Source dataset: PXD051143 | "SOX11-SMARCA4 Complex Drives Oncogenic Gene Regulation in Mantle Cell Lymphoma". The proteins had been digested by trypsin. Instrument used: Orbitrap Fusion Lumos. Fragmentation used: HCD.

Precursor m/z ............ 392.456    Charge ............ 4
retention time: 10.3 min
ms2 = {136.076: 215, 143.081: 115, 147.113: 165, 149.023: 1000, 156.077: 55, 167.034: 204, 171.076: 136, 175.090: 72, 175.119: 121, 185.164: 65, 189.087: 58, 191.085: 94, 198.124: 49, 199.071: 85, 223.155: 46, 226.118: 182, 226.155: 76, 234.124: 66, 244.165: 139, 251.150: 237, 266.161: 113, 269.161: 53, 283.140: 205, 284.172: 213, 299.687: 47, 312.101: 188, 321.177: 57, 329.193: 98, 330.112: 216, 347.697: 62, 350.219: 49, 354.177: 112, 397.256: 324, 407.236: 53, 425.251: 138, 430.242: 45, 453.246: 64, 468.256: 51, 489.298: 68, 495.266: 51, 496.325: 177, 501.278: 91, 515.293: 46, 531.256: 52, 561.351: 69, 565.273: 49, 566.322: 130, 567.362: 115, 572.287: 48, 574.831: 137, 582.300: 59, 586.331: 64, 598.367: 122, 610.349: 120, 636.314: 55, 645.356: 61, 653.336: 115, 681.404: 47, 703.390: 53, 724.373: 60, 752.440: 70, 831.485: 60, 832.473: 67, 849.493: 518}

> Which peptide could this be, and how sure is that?
ESMAGNKPANAVLHK [near certain]

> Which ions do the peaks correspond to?
y1: 147.113
y2: 284.172
y3: 397.256
y4: 496.325
y5: 567.362
y6: 681.404
y7: 752.440
y8: 849.493
y8++: 425.251
y9++: 489.298
y11++: 574.831
y12++: 610.349
y12+++: 407.236
y2-H2O: 266.161
y8-NH3: 832.473
y11-NH3++: 566.322
b2-H2O: 199.071
b3-H2O: 330.112
a2: 189.087
internal-PAN: 283.140
internal-VLH: 350.219
internal-PANA: 354.177
internal-PANAV: 453.246